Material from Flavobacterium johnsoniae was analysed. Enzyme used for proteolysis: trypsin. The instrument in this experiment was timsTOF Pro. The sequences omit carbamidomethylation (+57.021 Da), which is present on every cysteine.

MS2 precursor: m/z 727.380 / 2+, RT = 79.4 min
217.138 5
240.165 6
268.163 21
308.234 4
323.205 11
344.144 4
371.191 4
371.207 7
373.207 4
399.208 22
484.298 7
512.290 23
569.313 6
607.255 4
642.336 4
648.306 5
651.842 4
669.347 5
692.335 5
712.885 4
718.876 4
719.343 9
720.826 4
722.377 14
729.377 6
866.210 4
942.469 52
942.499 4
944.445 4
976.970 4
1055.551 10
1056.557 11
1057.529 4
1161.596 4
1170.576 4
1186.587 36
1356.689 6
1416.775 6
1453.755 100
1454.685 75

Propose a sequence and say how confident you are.
PGLMIGYNLNSFK 99%

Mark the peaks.
y6 (722.38); y8 (942.47); y9 (1055.55); y10 (1186.59); y12 (1356.69); b3 (268.16); b4 (399.21); b5 (512.29); b6 (569.31); a5 (484.30); precursor-NH3^2+ (718.88); precursor (1453.76); y9 13C (1056.56)

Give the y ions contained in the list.
y6, y8, y9, y10 and y12.

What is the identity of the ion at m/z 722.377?
What appears at m/z 722.377 is y6, namely the last 6 residues (NLNSFK), charge 1+.

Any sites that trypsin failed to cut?
None.